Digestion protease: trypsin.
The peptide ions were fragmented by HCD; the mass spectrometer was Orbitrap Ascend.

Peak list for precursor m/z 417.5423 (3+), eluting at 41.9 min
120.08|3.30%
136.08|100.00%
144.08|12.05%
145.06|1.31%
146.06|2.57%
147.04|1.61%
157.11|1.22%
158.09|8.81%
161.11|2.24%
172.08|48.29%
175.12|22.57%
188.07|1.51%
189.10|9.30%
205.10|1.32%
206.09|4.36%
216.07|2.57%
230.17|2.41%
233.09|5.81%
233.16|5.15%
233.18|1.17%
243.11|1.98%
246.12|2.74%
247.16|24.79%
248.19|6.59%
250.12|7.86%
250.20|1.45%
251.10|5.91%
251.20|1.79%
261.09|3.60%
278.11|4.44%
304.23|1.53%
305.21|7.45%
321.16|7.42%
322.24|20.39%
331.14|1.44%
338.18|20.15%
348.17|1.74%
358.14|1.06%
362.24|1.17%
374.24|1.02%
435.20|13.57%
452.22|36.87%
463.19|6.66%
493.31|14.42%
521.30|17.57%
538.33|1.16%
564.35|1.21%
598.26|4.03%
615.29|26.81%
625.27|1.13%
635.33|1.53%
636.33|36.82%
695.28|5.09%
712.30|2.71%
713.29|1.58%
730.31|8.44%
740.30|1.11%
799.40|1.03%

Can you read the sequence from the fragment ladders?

Precursor m/z 417.5423, charge 3+, neutral mass 1249.605 Da.

From the C-terminus, the y series, with water plus one proton (19.018) as its origin:
y1 175.12: +156.10 = R
y2 338.18: +163.06 = Y
y3 452.22: +114.04 = N
y4 615.29: +163.07 = Y
y5 730.31: +115.02 = D
From the final y ion to the full peptide (MH+): 520.30 = residues left unassigned

In the b series, reading runs from the N-terminus and begins at a proton (1.007):
b1 374.24: +373.23 = S(-18.01) with the terminal +304.21
b2 521.30: +147.06 = F
b3 636.33: +115.03 = D
b4 799.40: +163.07 = Y
MH+ - H2O - last b ion: 433.20 = residues left unassigned

The assignment is [TMTpro]-S[Dehydrated]FDYNYR, and calculation gives its mass as 1249.605 Da.

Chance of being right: 90%
Peak annotations: 120.08: F immonium, 136.08: Y immonium, 157.11: y1-H2O+, 158.09: y1-NH3+, 175.12: y1+, 250.12: internal-YN-CO, 278.11: internal-YN, 305.21: cleaved tag, 321.16: y2-NH3+, 338.18: y2+, 374.24: b1+, 435.20: y3-NH3+, 452.22: y3+, 493.31: a2+, 521.30: b2+, 598.26: y4-NH3+, 615.29: y4+, 636.33: b3+, 712.30: y5-H2O+, 713.29: y5-NH3+, 730.31: y5+, 799.40: b4+